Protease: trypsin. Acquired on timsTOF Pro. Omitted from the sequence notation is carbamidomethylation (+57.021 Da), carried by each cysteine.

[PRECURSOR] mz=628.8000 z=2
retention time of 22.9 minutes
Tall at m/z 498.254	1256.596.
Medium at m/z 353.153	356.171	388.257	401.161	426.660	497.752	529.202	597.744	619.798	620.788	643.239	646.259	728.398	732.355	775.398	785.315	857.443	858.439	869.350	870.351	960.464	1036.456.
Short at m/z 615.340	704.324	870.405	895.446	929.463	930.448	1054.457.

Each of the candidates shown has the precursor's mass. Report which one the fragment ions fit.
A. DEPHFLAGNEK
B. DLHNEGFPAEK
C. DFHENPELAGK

C fits best.

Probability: 99%
Fragment annotation:
  388.257 y4
  728.398 y7
  857.443 y8
  497.752 y9++
  529.202 b4
  643.239 b5
  869.350 b7
  426.660 b7-NH3++
  1036.456 b9-NH3
  619.798 parent-H2O++
  1256.596 parent